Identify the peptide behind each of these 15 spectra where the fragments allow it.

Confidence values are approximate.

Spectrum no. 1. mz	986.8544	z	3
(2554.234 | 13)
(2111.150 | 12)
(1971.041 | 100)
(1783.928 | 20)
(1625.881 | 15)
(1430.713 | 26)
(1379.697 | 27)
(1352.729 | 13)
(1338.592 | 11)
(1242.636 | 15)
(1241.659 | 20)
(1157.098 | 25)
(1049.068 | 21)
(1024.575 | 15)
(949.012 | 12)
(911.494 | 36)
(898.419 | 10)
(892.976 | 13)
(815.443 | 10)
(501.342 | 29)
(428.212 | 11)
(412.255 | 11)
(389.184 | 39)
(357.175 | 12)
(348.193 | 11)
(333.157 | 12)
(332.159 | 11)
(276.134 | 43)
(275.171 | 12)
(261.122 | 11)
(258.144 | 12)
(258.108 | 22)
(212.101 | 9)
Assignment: TVFQGLSQEALSAC[Carbamidomethyl]IQSLLHASDIIQK isolated at M+1
Match probability: 90%
Formula: C129H213N35O42S; Explained intensity: 35%; Residues whose order the peaks leave open: T1-F3, G5-Q8, E9-A10, S12-A13, C14-I15, Q16-L18, H20-D23, Q26-K27
Ion assignments:
275.17	y2
501.34	y4
911.49	y8
1024.58	y9
1352.73	y12
1625.88	y14
1783.93	y16
949.01	y17++
1049.07	y19++
1241.66	y23++
348.19	b3
258.14	y2-NH3
333.16	internal FQG

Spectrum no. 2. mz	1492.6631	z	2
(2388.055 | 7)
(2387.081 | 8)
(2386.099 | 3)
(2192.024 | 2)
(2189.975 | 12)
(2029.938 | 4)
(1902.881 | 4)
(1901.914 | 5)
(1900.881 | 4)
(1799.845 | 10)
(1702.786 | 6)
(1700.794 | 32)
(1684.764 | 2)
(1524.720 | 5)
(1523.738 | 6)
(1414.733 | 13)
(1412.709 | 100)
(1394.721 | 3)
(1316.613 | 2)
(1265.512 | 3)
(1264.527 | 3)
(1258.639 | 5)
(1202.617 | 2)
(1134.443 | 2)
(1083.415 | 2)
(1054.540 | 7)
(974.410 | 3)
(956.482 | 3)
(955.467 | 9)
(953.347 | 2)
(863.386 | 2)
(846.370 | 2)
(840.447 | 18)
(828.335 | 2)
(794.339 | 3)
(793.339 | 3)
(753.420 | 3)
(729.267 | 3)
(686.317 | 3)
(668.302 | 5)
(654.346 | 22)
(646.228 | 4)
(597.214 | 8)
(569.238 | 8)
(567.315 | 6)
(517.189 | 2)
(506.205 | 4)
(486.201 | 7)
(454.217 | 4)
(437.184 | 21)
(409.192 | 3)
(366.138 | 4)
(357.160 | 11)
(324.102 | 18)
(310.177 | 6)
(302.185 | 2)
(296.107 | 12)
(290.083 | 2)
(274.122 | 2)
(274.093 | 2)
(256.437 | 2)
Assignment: C[Carbamidomethyl]YIC[Carbamidomethyl]PVC[Carbamidomethyl]ETVC[Carbamidomethyl]QPGGFVDSVSGSIYK isolated at M+2
Match probability: 99%
Formula: C128H196N32O42S4; Explained intensity: 74%; Residues whose order the peaks leave open: C1-Y2, P5-V6, C11-Q12, P13-G14, G15-F16, G22-I24, Y25-K26
Ion assignments:
310.18	y2
567.32	y5
654.35	y6
753.42	y7
840.45	y8
955.47	y9
1054.54	y10
1258.64	y12
1412.71	y14
1700.79	y16
1799.85	y17
1900.88	y18
2029.94	y19
2189.98	y20
2386.10	y22
324.10	b2
437.18	b3
597.21	b4
793.34	b6
1523.74	y15-NH3
1264.53	b10-H2O
296.11	a2
409.19	a3
274.12	internal IC[Carbamidomethyl]
290.08	internal C[Carbamidomethyl]E
357.16	internal C[Carbamidomethyl]PV
486.20	internal PVC[Carbamidomethyl]E
517.19	internal C[Carbamidomethyl]PVC[Carbamidomethyl]
686.32	internal PVC[Carbamidomethyl]ETV
794.34	b6 13C

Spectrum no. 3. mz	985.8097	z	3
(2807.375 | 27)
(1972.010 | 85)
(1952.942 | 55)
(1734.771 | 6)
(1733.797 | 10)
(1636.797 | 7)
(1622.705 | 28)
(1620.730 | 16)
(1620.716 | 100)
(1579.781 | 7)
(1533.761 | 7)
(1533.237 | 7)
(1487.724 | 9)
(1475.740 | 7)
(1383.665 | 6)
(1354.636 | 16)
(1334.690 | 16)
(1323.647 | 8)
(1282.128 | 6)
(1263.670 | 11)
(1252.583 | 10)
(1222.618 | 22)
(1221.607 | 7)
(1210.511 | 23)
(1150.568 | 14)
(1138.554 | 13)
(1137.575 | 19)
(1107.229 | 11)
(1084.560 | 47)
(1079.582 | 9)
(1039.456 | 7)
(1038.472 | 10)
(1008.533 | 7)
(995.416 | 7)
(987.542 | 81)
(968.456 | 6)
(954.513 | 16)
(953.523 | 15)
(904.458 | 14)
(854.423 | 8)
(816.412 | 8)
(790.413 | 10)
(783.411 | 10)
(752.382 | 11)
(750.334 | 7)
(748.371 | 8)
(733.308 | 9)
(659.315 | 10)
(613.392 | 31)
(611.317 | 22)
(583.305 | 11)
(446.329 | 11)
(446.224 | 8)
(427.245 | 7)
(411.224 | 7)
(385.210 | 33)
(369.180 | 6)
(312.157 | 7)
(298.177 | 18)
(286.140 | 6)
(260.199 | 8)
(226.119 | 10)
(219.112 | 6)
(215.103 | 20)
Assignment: AFVHQSLAVMHLPAEIGDYTDFYSSR isolated at M+1
Match probability: 90%
Formula: C134H196N34O40S; Explained intensity: 31%; Residues whose order the peaks leave open: A1-F2, V3-Q5, S6-L7, A8-V9, P13-E15, G17-D18, Y19-D21, F22-R26
Ion assignments:
659.32	y5
1038.47	y8
1210.51	y10
1620.72	y14
1733.80	y15
219.11	b2
583.31	b5
783.41	b7
953.52	b9
1084.56	b10
1221.61	b11
611.32	b11++
1334.69	b12
816.41	b15++
286.14	internal IGD
411.22	internal LPAE
1222.62	b11 13C

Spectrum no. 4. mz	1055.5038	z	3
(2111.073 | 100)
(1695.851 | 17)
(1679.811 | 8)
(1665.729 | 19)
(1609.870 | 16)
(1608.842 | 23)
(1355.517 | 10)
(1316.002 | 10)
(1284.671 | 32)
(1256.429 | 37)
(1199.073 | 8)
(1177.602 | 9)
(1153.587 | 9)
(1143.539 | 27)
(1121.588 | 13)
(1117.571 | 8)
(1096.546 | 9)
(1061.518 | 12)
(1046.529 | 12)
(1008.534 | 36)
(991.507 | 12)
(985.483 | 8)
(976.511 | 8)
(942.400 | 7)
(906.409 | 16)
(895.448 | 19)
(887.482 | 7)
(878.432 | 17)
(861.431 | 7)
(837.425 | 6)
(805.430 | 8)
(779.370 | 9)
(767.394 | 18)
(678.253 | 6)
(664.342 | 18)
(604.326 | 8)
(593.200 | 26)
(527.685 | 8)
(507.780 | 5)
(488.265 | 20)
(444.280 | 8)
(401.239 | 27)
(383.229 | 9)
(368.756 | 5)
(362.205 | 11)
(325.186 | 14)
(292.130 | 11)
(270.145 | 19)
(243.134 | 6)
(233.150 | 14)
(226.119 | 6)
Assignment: M[Oxidation]PYGC[Carbamidomethyl]GEQN[Deamidated]MAVLSPNIYILQYLENTK isolated at M+1
Match probability: 60%
Other contenders: M[Oxidation]PYGC[Carbamidomethyl]GEQ[Deamidated]NMAVLSPNIYILQYLENTK isolated at M+1 (confidence 25%)
Ion assignments under the best match:
362.21	y3
604.33	y5
767.39	y6
895.45	y7
1008.53	y8
1284.67	y10
1608.84	y13
1256.43	b11
1355.52	b12
878.43	y7-NH3
991.51	y8-NH3
325.19	internal PNI

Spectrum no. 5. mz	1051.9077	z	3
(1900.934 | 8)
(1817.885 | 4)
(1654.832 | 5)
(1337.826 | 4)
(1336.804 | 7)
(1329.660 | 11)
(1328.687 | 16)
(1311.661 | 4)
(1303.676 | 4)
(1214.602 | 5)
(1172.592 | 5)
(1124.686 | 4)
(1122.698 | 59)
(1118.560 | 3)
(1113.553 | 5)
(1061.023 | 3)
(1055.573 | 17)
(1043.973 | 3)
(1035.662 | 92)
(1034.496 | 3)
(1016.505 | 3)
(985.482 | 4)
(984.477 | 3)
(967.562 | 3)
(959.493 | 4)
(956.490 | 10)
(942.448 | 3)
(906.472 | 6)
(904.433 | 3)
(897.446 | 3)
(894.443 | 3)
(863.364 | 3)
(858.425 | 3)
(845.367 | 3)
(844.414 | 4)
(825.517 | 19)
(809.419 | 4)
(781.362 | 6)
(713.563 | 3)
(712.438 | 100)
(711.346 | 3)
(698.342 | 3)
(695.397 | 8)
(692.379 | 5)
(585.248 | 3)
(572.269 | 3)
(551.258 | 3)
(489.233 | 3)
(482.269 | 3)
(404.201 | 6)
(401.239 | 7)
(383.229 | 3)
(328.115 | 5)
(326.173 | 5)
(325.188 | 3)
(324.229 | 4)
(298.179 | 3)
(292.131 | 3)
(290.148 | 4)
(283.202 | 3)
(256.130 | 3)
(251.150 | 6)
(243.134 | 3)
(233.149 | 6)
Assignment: LHFSPINFVGTDPDLYTLSPIIPLQNLK isolated at M+1
Match probability: 90%
Formula: C149H230N34O41; Explained intensity: 68%; Residues whose order the peaks leave open: L1-H2, F3-I6, G10-D12, P13-Y16, T17-L18, P20-I21, P23-K28
Ion assignments:
712.44	y6
825.52	y7
1035.66	y9
1122.70	y10
1336.80	y12
251.15	b2
695.40	b6
809.42	b7
956.49	b8
1055.57	b9
1328.69	b12
1311.66	b12-NH3
1900.93	b17-NH3
298.18	internal SPI
324.23	internal PII
325.19	internal PIN
326.17	internal PDL
328.12	internal DPD
489.23	internal PDLY

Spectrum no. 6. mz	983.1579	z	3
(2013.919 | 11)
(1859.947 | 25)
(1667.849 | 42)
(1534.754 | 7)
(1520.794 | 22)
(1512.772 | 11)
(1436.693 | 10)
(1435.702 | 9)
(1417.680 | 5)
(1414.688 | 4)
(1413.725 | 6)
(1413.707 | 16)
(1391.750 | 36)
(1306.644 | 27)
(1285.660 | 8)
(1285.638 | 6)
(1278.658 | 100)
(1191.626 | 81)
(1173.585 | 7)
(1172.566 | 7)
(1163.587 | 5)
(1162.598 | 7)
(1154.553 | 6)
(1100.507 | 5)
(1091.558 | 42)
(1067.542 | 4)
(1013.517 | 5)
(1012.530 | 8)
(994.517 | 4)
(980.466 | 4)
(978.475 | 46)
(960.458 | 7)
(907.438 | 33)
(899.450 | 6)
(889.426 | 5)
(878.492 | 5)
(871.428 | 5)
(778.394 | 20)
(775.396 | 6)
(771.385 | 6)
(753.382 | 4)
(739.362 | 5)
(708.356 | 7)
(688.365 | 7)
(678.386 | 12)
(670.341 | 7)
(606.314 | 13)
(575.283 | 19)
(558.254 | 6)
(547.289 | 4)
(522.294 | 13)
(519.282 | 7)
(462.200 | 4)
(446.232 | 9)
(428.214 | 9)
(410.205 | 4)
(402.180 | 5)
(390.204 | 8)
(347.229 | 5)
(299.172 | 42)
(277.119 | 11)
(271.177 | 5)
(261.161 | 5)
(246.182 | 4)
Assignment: VTGTSPVEQLC[Carbamidomethyl]LQVEGSALAEATSGDSLK
Match probability: 75%
Ion assignments:
347.23	y3
519.28	y5
606.31	y6
778.39	y8
907.44	y9
978.48	y10
1091.56	y11
1162.60	y12
1306.64	y14
1435.70	y15
1534.75	y16
446.23	b5
771.39	b8
899.45	b9
1012.53	b10
1172.57	b11
1285.64	b12
1413.71	b13
1512.77	b14
889.43	y9-H2O
960.46	y10-H2O
1417.68	y15-H2O
428.21	b5-H2O
753.38	b8-H2O
994.52	b10-H2O
1154.55	b11-H2O
402.18	internal QLC[Carbamidomethyl]
1436.69	y15 13C

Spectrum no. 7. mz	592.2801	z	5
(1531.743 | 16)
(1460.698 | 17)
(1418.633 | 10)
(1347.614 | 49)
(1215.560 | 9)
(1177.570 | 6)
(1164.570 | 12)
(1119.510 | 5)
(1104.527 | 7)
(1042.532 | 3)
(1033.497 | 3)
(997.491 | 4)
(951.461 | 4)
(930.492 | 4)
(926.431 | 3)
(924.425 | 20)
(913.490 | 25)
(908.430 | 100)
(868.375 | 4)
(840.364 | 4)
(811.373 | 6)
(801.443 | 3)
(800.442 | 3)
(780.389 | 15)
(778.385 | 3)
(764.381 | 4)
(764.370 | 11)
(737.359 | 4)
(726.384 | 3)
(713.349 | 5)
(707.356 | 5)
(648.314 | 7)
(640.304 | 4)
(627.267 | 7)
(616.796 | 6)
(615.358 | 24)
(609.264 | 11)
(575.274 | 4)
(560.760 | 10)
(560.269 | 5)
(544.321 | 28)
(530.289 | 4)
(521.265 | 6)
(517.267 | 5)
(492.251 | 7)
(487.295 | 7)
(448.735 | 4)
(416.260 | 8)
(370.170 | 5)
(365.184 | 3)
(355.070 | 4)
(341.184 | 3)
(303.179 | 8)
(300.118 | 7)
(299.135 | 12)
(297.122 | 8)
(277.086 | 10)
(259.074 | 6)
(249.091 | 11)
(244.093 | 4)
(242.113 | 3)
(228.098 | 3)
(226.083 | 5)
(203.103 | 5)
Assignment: GPSGSP[Oxidation]GAP[Oxidation]GAQGLQGHAGEP[Oxidation]GEP[Oxidation]GQAGAIGAR
Match probability: 35%
Ion assignments:
303.18	y3
416.26	y4
487.30	y5
544.32	y6
615.36	y7
800.44	y9
913.49	y10
1042.53	y11
242.11	b3
299.14	b4
627.27	b8
868.38	b11
726.38	y8-NH3
448.74	y10-NH3++
609.26	b8-H2O
1347.61	b31-H2O++
300.12	internal GEP[Oxidation]
370.17	internal P[Oxidation]GAQ

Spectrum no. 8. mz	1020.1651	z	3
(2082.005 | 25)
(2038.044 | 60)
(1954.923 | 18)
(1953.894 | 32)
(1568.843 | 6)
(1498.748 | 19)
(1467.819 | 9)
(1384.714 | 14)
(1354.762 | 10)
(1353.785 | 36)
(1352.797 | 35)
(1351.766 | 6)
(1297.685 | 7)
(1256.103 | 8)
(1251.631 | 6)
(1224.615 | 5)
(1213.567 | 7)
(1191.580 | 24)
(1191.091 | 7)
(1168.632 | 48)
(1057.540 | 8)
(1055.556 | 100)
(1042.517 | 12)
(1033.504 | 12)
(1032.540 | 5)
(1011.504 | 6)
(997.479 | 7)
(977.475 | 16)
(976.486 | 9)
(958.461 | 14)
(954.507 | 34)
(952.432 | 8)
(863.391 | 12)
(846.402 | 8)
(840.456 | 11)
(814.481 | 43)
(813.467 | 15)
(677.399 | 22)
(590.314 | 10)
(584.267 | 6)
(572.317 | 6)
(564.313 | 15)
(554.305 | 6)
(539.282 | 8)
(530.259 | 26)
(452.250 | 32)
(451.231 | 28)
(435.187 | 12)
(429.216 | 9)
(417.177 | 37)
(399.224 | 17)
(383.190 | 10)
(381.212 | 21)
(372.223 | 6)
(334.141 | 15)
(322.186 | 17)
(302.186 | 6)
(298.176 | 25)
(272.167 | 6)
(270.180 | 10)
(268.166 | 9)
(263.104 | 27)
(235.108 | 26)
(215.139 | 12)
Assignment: DFATIEWLKPENDGGSEITNYLIEFR isolated at M+1
Match probability: 90%
Other contenders: DFATIEWLKPEN[Deamidated]DGGSEITNYLIEFR (confidence 10%)
The 1 Da shift has two readings: isotope or deamidation.
Formula: C139H205N33O45; Explained intensity: 53%; Residues whose order the peaks leave open: D1-F2, I5-E6, P10-D13, F25-R26
Ion assignments under the best match:
322.19	y2
451.23	y3
564.31	y4
677.40	y5
840.46	y6
954.51	y7
1055.56	y8
1168.63	y9
1297.69	y10
1384.71	y11
1498.75	y13
1953.89	y17
977.48	y17++
2082.01	y18
1191.09	y20++
263.10	b2
334.14	b3
435.19	b4
863.39	b7
976.49	b8
417.18	b4-H2O
530.26	b5-H2O
958.46	b8-H2O
235.11	a2
215.14	internal TI
429.22	internal IEW

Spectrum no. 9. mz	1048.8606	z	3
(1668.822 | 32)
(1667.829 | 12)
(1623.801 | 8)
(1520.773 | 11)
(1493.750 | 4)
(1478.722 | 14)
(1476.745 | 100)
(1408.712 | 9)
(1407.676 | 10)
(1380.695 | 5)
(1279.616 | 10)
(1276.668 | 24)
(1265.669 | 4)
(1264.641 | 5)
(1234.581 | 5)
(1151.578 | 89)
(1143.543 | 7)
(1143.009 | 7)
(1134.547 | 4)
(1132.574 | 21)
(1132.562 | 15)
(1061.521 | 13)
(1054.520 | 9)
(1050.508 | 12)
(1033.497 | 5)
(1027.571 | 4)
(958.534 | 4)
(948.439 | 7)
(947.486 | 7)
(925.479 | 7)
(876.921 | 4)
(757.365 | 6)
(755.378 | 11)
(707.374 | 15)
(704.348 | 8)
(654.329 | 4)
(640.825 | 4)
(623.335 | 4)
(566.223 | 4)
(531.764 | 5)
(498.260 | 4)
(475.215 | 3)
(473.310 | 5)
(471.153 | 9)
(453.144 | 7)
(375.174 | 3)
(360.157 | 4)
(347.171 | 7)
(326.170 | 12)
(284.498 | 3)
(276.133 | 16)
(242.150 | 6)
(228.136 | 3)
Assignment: RDFQLC[Carbamidomethyl]QIAFQLFPDIPEAVTC[Carbamidomethyl]AYLK isolated at M+1
Match probability: 99%
Formula: C144H219N35O40S2; Explained intensity: 66%; Residues whose order the peaks leave open: R1-Q7, P14-D15, A19-V20, C22-K26
Ion assignments:
654.33	y5
755.38	y6
925.48	y8
1054.52	y9
1151.58	y10
1264.64	y11
1476.75	y13
1623.80	y14
948.44	b7
1061.52	b8
1132.56	b9
1279.62	b10
1407.68	b11
704.35	b11++
1520.77	b12
1667.83	b13
1134.55	y10-NH3
242.15	internal QL
276.13	internal FQ
326.17	internal PDI
347.17	internal AFQ
360.16	internal FPD
498.26	internal PEAVT
1668.82	b13 13C

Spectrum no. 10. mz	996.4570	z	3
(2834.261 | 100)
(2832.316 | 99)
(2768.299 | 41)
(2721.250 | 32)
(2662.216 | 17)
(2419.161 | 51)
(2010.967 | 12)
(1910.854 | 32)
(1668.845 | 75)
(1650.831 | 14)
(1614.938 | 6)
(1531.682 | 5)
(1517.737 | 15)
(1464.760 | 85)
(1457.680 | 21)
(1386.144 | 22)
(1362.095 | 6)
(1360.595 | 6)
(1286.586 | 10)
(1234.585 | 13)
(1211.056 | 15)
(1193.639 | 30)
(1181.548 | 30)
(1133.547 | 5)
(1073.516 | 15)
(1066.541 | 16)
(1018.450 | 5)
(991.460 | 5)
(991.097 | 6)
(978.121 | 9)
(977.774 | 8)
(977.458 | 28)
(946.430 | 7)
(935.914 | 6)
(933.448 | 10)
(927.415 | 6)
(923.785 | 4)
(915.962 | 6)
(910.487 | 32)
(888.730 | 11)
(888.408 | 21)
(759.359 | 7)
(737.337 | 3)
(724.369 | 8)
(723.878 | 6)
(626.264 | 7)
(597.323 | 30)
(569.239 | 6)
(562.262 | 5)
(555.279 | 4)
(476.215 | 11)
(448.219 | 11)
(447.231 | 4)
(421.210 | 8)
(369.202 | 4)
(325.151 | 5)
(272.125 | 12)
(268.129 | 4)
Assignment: GPP[Oxidation]GPM[Oxidation]GP[Oxidation]PGLAGP[Oxidation]PGEPGREGTP[Oxidation]GNEGSAGR
Match probability: 10%
Other contenders: GP[Oxidation]PGPM[Oxidation]GPP[Oxidation]GLAGP[Oxidation]PGEPGREGTP[Oxidation]GNEGSAGR (confidence 10%); GP[Oxidation]PGPM[Oxidation]GP[Oxidation]PGLAGPP[Oxidation]GEPGREGTP[Oxidation]GNEGSAGR (confidence 10%); GP[Oxidation]PGPM[Oxidation]GP[Oxidation]PGLAGPPGEP[Oxidation]GREGTP[Oxidation]GNEGSAGR (confidence 5%)
Localization is not certain.
Ion assignments under the best match:
447.23	y5
1018.45	y11
1360.60	y14
1457.68	y15
927.42	y19++
1910.85	y20
991.46	y21++
1181.55	y25++
2419.16	y26
268.13	b3
325.15	b4
569.24	b6
626.26	b7
1286.59	y13-NH3
562.26	b7-CH4SO

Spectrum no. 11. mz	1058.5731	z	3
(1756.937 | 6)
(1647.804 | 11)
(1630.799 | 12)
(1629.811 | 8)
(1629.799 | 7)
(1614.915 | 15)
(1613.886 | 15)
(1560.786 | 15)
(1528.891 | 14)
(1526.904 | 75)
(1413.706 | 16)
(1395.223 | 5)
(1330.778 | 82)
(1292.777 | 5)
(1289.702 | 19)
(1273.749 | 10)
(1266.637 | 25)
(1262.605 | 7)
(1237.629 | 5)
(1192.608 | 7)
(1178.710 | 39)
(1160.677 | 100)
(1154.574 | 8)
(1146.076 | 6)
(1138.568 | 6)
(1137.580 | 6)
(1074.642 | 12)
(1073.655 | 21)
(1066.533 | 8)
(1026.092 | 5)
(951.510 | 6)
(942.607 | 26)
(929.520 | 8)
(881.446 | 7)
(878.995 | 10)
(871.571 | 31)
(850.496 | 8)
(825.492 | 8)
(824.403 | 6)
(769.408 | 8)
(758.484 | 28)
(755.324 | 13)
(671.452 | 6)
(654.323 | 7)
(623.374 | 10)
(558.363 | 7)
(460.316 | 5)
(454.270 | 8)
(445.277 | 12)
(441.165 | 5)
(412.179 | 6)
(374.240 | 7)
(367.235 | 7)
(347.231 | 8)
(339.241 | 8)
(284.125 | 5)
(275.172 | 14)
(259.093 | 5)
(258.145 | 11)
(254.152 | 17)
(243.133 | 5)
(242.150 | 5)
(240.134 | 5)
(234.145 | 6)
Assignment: LASNPDAQGK[Carbamidomethyl]NIFFSPVGISMALSLLAVGAK
Match probability: 50%
Other contenders: LASNPD[Carbamidomethyl]AQGKNIFFSPVGISMALSLLAVGAK (confidence 10%)
Localization is not certain.
Ion assignments under the best match:
275.17	y3
374.24	y4
445.28	y5
558.36	y6
671.45	y7
758.48	y8
871.57	y9
942.61	y10
1073.66	y11
1160.68	y12
1273.75	y13
1330.78	y14
1526.90	y16
1266.64	b12
1413.71	b13
1560.79	b14
1647.80	b15
824.40	b15++
258.15	y3-NH3
254.15	b3-H2O
1629.80	b15-H2O
1630.80	b15-NH3
284.13	internal PDA
367.24	internal PVGI
454.27	internal PVGIS
654.32	internal PDAQGK[Carbamidomethyl]

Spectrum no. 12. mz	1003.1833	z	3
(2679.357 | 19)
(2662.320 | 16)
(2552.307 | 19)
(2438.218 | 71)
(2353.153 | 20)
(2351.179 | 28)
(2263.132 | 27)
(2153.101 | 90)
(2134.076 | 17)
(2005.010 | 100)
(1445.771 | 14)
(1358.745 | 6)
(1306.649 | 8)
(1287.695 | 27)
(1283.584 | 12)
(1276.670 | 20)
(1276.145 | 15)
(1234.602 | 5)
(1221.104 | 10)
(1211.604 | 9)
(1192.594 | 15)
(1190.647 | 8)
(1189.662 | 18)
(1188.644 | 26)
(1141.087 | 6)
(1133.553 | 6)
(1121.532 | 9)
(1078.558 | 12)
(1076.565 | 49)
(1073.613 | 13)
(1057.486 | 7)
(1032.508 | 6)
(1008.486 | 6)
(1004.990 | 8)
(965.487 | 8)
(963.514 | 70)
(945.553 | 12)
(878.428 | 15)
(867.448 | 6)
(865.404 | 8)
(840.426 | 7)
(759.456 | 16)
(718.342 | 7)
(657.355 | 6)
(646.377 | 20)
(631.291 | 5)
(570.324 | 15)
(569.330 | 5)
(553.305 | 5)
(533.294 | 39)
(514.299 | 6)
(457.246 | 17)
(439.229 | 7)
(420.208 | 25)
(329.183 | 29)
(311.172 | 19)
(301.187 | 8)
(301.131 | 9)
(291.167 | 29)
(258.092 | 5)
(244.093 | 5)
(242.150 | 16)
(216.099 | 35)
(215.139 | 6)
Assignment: no confident match

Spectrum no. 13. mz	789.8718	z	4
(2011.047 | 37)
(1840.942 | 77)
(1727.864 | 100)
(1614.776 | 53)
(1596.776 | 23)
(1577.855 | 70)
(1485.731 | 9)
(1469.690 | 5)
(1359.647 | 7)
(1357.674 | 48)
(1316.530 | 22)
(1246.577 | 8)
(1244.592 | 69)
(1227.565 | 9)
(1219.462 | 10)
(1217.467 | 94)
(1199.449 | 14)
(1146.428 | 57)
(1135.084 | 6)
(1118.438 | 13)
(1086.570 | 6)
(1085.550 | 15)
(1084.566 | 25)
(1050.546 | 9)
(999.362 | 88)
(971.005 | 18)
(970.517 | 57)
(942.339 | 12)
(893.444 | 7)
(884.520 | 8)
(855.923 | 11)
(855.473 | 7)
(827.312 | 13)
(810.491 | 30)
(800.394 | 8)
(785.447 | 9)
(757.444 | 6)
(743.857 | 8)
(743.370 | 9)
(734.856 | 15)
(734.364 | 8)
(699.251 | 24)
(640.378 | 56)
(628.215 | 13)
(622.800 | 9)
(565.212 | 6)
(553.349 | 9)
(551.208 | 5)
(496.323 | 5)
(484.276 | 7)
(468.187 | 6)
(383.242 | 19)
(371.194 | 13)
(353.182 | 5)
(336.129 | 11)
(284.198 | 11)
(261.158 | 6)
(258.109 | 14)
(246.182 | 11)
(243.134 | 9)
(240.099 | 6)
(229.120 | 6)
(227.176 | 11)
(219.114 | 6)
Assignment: DTHNC[Carbamidomethyl]AQDGFAVLLEQLC[Carbamidomethyl]NC[Carbamidomethyl]GISGLHVK
Match probability: 75%
Ion assignments:
246.18	y2
383.24	y3
496.32	y4
553.35	y5
640.38	y6
810.49	y8
970.52	y9
1084.57	y10
1244.59	y11
622.80	y11++
1357.67	y12
1485.73	y13
743.37	y13++
1614.78	y14
1727.86	y15
1840.94	y16
2011.05	y18
468.19	b4
628.22	b5
699.25	b6
827.31	b7
942.34	b8
999.36	b9
1146.43	b10
1217.47	b11
1316.53	b12
1227.57	y11-NH3
734.36	y13-H2O++
734.86	y13-NH3++
1596.78	y14-H2O
855.92	y15-NH3++
336.13	b3-H2O
565.21	b10-NH3++
1199.45	b11-H2O
1118.44	a10
219.11	internal FA
227.18	internal LL
240.10	internal EQ-H2O
243.13	internal LE
258.11	internal EQ
284.20	internal AVL
353.18	internal LEQ-H2O
371.19	internal LEQ
484.28	internal LLEQ

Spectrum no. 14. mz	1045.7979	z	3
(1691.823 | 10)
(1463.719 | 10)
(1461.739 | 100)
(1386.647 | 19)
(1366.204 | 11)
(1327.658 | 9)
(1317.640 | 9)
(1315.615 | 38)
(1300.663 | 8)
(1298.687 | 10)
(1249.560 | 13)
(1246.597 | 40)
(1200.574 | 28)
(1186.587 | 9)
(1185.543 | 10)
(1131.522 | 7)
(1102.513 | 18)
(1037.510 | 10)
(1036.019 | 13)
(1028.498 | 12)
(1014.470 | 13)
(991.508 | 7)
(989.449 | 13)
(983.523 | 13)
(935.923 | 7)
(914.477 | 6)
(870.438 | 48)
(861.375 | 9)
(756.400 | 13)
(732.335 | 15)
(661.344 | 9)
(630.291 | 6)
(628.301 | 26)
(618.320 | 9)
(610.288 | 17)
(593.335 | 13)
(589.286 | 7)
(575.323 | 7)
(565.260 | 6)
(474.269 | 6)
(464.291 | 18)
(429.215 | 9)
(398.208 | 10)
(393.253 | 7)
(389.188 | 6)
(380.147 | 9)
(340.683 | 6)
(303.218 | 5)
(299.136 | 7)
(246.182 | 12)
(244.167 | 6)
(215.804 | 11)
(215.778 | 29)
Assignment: MKEDEVEQLM[Oxidation]AGQEDAN[Deamidated]GC[Carbamidomethyl]INYEAFVK
Match probability: 85%
Formula: C131H203N33O50S3; Mass error: +6.4 ppm; Explained intensity: 38%; Residues whose order the peaks leave open: M1-E3, D4-V6, A11-D15, G18-C19, V26-K27
Ion assignments:
246.18	y2
393.25	y3
464.29	y4
593.34	y5
756.40	y6
870.44	y7
983.52	y8
1200.57	y10
1315.62	y11
1386.65	y12
389.19	b3
732.34	b6
861.38	b7
989.45	b8
1102.51	b9
1249.56	b10
575.32	y5-H2O

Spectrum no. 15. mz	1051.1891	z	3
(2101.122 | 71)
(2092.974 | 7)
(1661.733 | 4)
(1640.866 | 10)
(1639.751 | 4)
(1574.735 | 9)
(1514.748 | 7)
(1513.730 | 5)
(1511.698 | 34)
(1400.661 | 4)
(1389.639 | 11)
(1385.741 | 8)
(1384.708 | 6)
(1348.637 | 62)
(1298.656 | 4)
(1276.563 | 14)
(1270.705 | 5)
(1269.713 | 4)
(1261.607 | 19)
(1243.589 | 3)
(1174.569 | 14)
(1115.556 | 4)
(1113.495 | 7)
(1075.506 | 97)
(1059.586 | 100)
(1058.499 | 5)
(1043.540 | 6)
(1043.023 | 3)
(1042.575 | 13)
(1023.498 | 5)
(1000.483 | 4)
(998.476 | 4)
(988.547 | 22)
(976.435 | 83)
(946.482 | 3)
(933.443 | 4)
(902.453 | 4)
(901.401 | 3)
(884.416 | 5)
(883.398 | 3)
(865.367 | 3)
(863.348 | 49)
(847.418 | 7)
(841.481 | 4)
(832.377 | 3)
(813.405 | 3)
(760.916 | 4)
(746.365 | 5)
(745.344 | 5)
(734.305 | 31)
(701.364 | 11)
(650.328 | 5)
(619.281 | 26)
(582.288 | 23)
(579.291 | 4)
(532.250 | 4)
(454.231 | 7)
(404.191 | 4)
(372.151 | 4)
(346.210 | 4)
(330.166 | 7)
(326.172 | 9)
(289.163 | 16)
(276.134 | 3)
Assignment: IVTLDK[Carbamidomethyl]NFAPLDQQYSSVVLEDSQDNR
Match probability: 35%
Other contenders: [Carbamidomethyl]-IVTLDKNFAPLDQQYSSVVLEDSQDNR (confidence 30%); IVTLD[Carbamidomethyl]KNFAPLDQQYSSVVLEDSQDNR (confidence 10%)
Localization is not certain.
Ion assignments under the best match:
289.16	y2
404.19	y3
532.25	y4
619.28	y5
734.31	y6
863.35	y7
976.44	y8
1075.51	y9
1174.57	y10
1261.61	y11
1348.64	y12
1511.70	y13
1639.75	y14
884.42	y15++
998.48	y17++
2092.97	y18
841.48	b7
988.55	b8
1059.59	b9
1269.71	b11
1640.87	b14
1243.59	y11-H2O
1042.58	b9-NH3
326.17	internal PLD
330.17	internal TLD
372.15	internal DQQ
454.23	internal PLDQ
582.29	internal PLDQQ

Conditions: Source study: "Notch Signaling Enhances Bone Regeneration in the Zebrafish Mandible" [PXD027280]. This sample is of Danio rerio origin. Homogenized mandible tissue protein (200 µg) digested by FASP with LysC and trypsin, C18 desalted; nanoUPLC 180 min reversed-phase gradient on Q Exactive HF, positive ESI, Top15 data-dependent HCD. The protein sample was treated with trypsin for digestion. MS instrument: Q Exactive HF. Multiply charged fragments may be listed at their singly charged m/z, since the data were charge-deconvoluted.